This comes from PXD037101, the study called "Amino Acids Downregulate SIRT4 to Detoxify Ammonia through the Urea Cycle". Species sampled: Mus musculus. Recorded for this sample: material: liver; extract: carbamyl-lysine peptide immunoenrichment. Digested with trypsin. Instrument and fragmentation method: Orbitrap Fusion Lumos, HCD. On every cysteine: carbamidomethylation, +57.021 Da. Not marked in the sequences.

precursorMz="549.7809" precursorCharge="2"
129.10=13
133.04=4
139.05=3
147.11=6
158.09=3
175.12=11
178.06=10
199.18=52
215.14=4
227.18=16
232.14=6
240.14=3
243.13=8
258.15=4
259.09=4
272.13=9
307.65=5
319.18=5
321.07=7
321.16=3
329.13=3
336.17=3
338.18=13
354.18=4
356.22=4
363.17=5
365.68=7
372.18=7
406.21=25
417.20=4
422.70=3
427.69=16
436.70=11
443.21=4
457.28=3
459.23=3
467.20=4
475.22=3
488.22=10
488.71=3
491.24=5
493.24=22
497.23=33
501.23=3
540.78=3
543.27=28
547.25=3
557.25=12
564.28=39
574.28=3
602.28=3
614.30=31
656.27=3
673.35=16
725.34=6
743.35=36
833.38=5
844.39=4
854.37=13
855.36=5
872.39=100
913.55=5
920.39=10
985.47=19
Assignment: IIEEAHSSGR
Reliability: 99%
Modifications: none; Theoretical neutral mass: 1097.5465 Da; Explained intensity: 65%; From protein: Ethanolamine-phosphate phospho-lyase (Etnppl, Q8BWU8); Species: Mus musculus; Residues the ladder does not order: none
Peak identities: 872.39 is y8 | 199.18 is a2 | 743.35 is y7 | 614.30 is y6 | 543.27 is y5 | 406.21 is y4 | 493.24 is y9(2+) | 985.47 is y9 | 427.69 is y8-H2O(2+) | 227.18 is b2 | 854.37 is y8-H2O | 338.18 is b6-H2O(2+) | 436.70 is y8(2+) | 175.12 is y1 | 272.13 is y5(2+) | 243.13 is int. IE | 372.18 is y7(2+) | 232.14 is y2 | 725.34 is y7-H2O | 363.17 is y7-H2O(2+) | 307.65 is y6(2+) | 855.36 is y8-NH3 | 319.18 is y3 | 356.22 is b3 | 215.14 is int. IE-CO | 259.09 is int. EE | 158.09 is y1-NH3 | 540.78 is precursor-H2O(2+)